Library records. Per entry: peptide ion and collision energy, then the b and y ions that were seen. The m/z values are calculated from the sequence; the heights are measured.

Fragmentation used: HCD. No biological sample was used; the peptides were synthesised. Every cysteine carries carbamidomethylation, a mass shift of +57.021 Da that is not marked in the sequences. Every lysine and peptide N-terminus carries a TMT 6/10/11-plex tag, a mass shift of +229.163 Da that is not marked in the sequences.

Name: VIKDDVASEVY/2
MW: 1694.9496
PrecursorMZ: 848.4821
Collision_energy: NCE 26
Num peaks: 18
182.081 1 y_1
281.150 2 y_2
329.239 4 b_1
442.323 2 b_2
515.321 27 b_5^2
564.855 8 b_6^2
600.374 14 b_7^2
643.890 11 b_8^2
708.411 88 b_9^2
757.945 100 b_10^2
914.608 2 b_4
1029.635 2 b_5
1128.703 2 b_6
1199.740 2 b_7
1254.641 1 y_9
1286.772 1 b_8
1367.726 3 y_10
1415.815 2 b_9

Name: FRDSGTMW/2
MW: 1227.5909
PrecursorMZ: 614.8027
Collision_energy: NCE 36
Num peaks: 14
205.097 100 y_1
336.138 26 y_2
368.203 11 b_4^2
377.239 13 b_1
396.714 11 b_5^2
447.238 59 b_6^2
512.758 54 b_7^2
533.340 8 b_2
648.367 18 b_3
735.399 5 b_4
792.420 16 b_5
852.367 5 y_7
893.468 58 b_6
1024.508 28 b_7

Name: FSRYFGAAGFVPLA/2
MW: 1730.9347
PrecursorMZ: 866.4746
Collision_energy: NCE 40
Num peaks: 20
203.139 26 y_2
300.192 48 y_3
377.239 9 b_1
399.260 3 y_4
464.271 5 b_2
529.785 12 b_7^2
565.303 22 b_8^2
593.814 100 b_9^2
603.350 12 y_6
620.372 8 b_3
667.348 52 b_10^2
716.882 8 b_11^2
930.503 2 b_5
987.525 3 b_6
1058.562 6 b_7
1112.578 12 y_11
1129.599 5 b_8
1186.621 39 b_9
1333.689 25 b_10
1432.757 5 b_11

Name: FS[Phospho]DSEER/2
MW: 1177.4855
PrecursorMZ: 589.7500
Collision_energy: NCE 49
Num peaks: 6
175.119 100 y_1
304.162 67 y_2
377.239 18 b_1
433.204 3 y_3
520.236 45 y_4
635.263 4 y_5

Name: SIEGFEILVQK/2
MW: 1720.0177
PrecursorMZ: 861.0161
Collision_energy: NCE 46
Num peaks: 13
317.202 100 b_1
376.276 35 y_1
430.286 35 b_2
504.334 29 y_2
559.329 46 b_3
603.403 15 y_3
616.350 52 b_4
716.487 9 y_4
763.419 44 b_5
829.571 3 y_5
892.461 84 b_6
1005.545 20 b_7
1118.630 6 b_8

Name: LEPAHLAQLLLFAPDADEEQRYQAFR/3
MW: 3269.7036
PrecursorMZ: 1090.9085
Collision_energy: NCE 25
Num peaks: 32
175.119 15 y_1
343.254 22 b_1
389.226 3 b_5^2
393.224 2 y_3
472.297 78 b_2
484.757 22 y_7^2
545.316 13 b_8^2
549.278 11 y_8^2
569.350 4 b_3
601.858 16 b_9^2
613.799 90 y_9^2
640.387 7 b_4
658.400 19 b_10^2
671.313 4 y_10^2
684.346 5 y_5
706.831 100 y_11^2
714.942 26 b_11^2
777.446 8 b_5
788.477 12 b_12^2
812.871 12 y_13^2
823.995 16 b_13^2
848.390 6 y_14^2
890.530 7 b_6
961.567 4 b_7
968.506 4 y_7
978.466 5 y_16^2
1023.067 4 b_17^2
1247.640 5 y_21^2
1316.169 6 y_22^2
1400.214 44 y_24^2
1464.736 8 y_25^2
1548.803 5 b_25^2

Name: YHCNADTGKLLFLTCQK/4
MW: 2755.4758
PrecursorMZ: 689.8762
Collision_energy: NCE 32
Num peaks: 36
252.671 2 y_2^2
332.686 17 y_3^2
345.665 8 b_3^2
376.276 38 y_1
383.210 8 y_4^2
393.234 4 b_1
402.687 28 b_4^2
438.205 21 b_5^2
439.752 3 y_5^2
495.719 32 b_6^2
502.591 44 b_9^3
504.334 41 y_2
530.292 16 b_2
540.285 100 b_10^3
546.242 9 b_7^2
574.753 3 b_8^2
577.980 64 b_11^3
627.003 30 b_12^3
664.365 49 y_3
664.697 6 b_13^3
698.380 5 b_14^3
753.382 6 b_9^2
765.413 50 y_4
809.924 11 b_10^2
833.510 7 y_10^2
866.466 22 b_11^2
878.497 12 y_5
884.034 8 y_11^2
940.000 23 b_12^2
941.547 14 y_12^2
977.066 4 y_13^2
990.430 5 b_6
996.542 10 b_13^2
1025.565 11 y_6
1034.087 3 y_14^2
1047.066 3 b_14^2

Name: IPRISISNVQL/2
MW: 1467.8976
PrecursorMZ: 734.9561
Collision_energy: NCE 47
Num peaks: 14
132.102 17 y_1
260.160 4 y_2
343.254 100 b_1
398.766 10 b_5^2
440.307 12 b_2
455.308 3 b_6^2
498.824 18 b_7^2
555.845 31 b_8^2
596.408 6 b_3
605.379 3 b_9^2
796.524 3 b_5
996.640 4 b_7
1110.683 24 b_8
1126.658 8 y_10

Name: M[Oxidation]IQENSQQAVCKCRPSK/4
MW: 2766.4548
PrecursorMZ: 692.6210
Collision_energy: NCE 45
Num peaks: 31
358.734 4 y_4^2
376.276 37 y_1
377.206 58 b_1
438.750 7 y_5^2
463.308 16 y_2
490.290 55 b_2
498.288 5 y_8^3
521.967 4 y_9^3
560.361 100 y_3
564.653 8 y_10^3
607.339 5 y_11^3
617.379 11 y_6^2
618.348 40 b_3
636.350 11 y_12^3
674.364 9 y_13^3
697.394 34 y_7^2
716.462 8 y_4
746.928 38 y_8^2
782.447 58 y_9^2
846.476 36 y_10^2
861.434 15 b_5
876.492 11 y_5
910.505 9 y_11^2
948.466 11 b_6
954.021 15 y_12^2
1011.043 11 y_13^2
1075.564 7 y_14^2
1139.594 6 y_15^2
1196.135 17 y_16^2
1196.600 11 b_16^2
1393.781 10 y_7

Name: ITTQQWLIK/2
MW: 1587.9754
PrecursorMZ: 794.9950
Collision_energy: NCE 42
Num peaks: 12
343.254 48 b_1
376.276 100 y_1
444.302 24 b_2
489.360 42 y_2
545.350 25 b_3
602.444 18 y_3
673.408 31 b_4
788.523 15 y_4
801.467 42 b_5
916.582 8 y_5
987.546 21 b_6
1100.630 15 b_7

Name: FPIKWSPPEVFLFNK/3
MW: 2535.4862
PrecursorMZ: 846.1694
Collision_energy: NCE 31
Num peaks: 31
376.276 10 y_1
377.239 37 b_1
472.820 15 b_4^2
490.319 19 y_2
565.860 24 b_5^2
587.375 6 b_3
609.376 100 b_6^2
611.855 3 y_8^2
637.387 33 y_3
657.902 4 b_7^2
660.382 71 y_9^2
703.898 1 y_10^2
706.429 1 b_8^2
750.471 19 y_4
770.950 27 b_9^2
820.484 31 b_10^2
894.018 28 b_11^2
897.540 25 y_5
950.560 22 b_12^2
975.566 6 y_12^2
996.608 10 y_6
1024.095 6 b_13^2
1032.108 1 y_13^2
1080.635 50 y_14^2
1125.651 4 y_7
1130.713 7 b_5
1217.745 28 b_6
1222.703 18 y_8
1319.756 40 y_9
1406.788 8 y_10
1592.867 3 y_11

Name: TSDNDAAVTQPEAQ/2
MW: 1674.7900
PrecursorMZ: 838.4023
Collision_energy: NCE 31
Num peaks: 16
147.076 12 y_1
218.114 33 y_2
331.218 4 b_1
347.156 2 y_3
418.250 2 b_2
444.209 100 y_4
533.277 9 b_3
572.267 3 y_5
647.320 3 b_4
762.347 26 b_5
833.384 17 b_6
904.421 50 b_7
1003.489 37 b_8
1104.537 17 b_9
1232.596 32 b_10
1458.691 1 b_12

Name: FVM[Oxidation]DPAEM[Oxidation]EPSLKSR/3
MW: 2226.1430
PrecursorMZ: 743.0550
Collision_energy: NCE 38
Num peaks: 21
175.119 16 y_1
262.151 6 y_2
310.208 2 y_3^2
366.750 6 y_4^2
377.239 45 b_1
410.266 1 y_5^2
458.793 100 y_6^2
476.307 28 b_2
523.314 7 y_7^2
596.831 5 y_8^2
619.409 2 y_3
623.342 4 b_3
661.353 2 y_9^2
732.493 1 y_4
738.369 28 b_4
745.398 24 y_11^2
819.525 2 y_5
906.459 2 b_6
916.578 24 y_6
1035.502 4 b_7
1045.620 4 y_7